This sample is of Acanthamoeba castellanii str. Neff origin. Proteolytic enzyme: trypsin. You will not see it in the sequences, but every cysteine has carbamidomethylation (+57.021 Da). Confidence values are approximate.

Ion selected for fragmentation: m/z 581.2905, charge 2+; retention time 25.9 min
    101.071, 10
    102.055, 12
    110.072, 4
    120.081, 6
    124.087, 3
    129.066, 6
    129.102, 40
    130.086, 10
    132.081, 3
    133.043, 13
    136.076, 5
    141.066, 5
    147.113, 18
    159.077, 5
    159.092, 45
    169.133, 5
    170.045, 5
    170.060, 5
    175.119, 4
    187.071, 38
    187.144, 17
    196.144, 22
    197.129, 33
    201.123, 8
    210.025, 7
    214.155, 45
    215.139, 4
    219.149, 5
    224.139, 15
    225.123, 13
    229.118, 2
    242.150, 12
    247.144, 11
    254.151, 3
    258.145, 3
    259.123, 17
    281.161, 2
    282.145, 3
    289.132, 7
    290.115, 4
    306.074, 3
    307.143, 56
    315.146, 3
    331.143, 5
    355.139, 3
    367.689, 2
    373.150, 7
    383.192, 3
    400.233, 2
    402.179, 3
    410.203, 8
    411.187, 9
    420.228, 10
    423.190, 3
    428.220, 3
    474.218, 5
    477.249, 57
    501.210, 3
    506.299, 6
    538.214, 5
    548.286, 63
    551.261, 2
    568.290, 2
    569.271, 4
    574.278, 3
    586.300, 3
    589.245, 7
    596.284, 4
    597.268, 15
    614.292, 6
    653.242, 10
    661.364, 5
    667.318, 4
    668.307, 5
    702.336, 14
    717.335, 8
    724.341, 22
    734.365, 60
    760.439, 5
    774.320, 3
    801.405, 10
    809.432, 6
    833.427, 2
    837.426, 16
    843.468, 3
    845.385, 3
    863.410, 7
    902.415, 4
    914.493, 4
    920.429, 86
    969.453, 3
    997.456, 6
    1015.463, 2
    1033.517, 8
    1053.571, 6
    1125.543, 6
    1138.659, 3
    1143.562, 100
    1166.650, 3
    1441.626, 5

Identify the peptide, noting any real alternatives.
QLGEWAGLCK
ID confidence: very strong, 99%

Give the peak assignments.
y1+ = 147.113, y2+ = 307.143, y3+ = 420.228, y4+ = 477.249, y5+ = 548.286, y6+ = 734.365, y6++ = 367.689, y7+ = 863.410, y8+ = 920.429, y9+ = 1033.517, b2+ = 242.150, b5+ = 614.292, b9+ = 1015.463, y1-H2O+ = 129.102, y1-NH3+ = 130.086, y2-H2O+ = 289.132, y2-NH3+ = 290.115, y6-NH3+ = 717.335, y8-H2O+ = 902.415, b2-H2O+ = 224.139, b2-NH3+ = 225.123, b3-H2O+ = 281.161, b3-NH3+ = 282.145, b4-H2O+ = 410.203, b4-NH3+ = 411.187, b5-H2O+ = 596.284, b5-NH3+ = 597.268, b6-H2O+ = 667.318, b6-NH3+ = 668.307, b7-H2O+ = 724.341, b8-H2O+ = 837.426, b9-H2O+ = 997.456, a1+ = 101.071, a2+ = 214.155, a5+ = 586.300, int AG = 129.066, int GE-CO = 159.077, int GE = 187.071, int WAG = 315.146, int GLC = 331.143, int GEW-H2O = 355.139, int GEW = 373.150, int AGLC = 402.179, Imm-E = 102.055, Imm-C(cam) = 133.043, Imm-W = 159.092

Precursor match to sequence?
The calculated m/z is 581.2897, so the error is +1.4 ppm.

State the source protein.
40S ribosomal protein S12 (ACA1_151230, L8H0P3), residues 101 to 110.

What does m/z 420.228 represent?
The m/z 420.228 peak is y3+, meaning the last 3 residues (LCK), charge 1+.